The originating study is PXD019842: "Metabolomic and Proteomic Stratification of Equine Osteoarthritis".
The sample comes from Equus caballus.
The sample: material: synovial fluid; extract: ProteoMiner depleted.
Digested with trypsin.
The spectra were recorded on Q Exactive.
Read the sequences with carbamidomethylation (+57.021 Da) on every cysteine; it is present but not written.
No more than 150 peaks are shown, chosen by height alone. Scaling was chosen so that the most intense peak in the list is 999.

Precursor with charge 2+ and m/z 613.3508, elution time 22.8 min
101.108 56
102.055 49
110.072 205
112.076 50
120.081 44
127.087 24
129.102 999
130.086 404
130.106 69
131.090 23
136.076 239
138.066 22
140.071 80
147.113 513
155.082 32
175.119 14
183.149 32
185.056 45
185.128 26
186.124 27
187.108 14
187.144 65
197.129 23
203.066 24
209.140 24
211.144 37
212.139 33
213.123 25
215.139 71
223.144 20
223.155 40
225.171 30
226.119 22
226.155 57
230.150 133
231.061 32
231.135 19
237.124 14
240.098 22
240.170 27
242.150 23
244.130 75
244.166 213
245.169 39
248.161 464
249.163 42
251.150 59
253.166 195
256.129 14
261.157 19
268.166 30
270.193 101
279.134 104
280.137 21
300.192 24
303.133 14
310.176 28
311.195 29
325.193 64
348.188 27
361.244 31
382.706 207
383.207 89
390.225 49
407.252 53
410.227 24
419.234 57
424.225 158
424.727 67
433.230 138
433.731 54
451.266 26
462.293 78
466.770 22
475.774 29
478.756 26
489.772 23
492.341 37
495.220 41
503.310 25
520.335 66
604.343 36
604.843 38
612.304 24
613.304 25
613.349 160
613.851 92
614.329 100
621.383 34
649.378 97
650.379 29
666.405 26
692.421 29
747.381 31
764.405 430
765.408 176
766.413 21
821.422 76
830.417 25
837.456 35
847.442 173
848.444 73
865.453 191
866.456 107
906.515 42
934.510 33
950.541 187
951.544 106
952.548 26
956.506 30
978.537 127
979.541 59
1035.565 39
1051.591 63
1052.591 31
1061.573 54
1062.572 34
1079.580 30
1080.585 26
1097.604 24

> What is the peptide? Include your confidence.
LRHLEDTLTK, probability 0.99

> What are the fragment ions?
101.108 -> K immonium; 102.055 -> E immonium; 110.072 -> H immonium; 129.102 -> y1-H2O; 130.086 -> y1-NH3; 130.106 -> y1-H2O isotope; 131.090 -> y1-NH3 isotope; 147.113 -> y1; 187.144 -> TL-CO internal; 197.129 -> TL-H2O internal; 215.139 -> TL internal; 223.155 -> HL-CO internal; 230.150 -> y2-H2O; 231.135 -> y2-NH3; 248.161 -> y2; 249.163 -> y2 isotope; 251.150 -> HL internal; 253.166 -> b2-NH3; 270.193 -> b2; 325.193 -> b5++; 361.244 -> y3; 382.706 -> b6++; 383.207 -> b6++ isotope; 390.225 -> b3-NH3; 407.252 -> b3; 410.227 -> y7++; 424.225 -> b7-H2O++; 424.727 -> b7-H2O++ isotope; 433.230 -> b7++; 433.731 -> b7++ isotope; 462.293 -> y4; 478.756 -> y8++; 489.772 -> b8++; 492.341 -> a4; 495.220 -> HLED internal; 503.310 -> b4-NH3; 520.335 -> b4; 604.343 -> precursor-H2O++; 604.843 -> precursor-H2O++ isotope; 613.349 -> precursor++; 613.851 -> precursor++ isotope; 621.383 -> a5; 649.378 -> b5; 650.379 -> b5 isotope; 747.381 -> b6-NH3; 764.405 -> b6; 765.408 -> b6 isotope; 766.413 -> b6 2nd isotope; 837.456 -> a7; 847.442 -> b7-H2O; 848.444 -> b7-H2O isotope; 865.453 -> b7; 866.456 -> b7 isotope; 950.541 -> a8; 951.544 -> a8 isotope; 952.548 -> a8 2nd isotope; 956.506 -> y8; 978.537 -> b8; 979.541 -> b8 isotope; 1051.591 -> a9; 1052.591 -> a9 isotope; 1061.573 -> b9-H2O; 1062.572 -> b9-H2O isotope; 1079.580 -> b9; 1080.585 -> b9 isotope

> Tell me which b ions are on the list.
b2, b3, b4, b5, b6, b7, b8 and b9.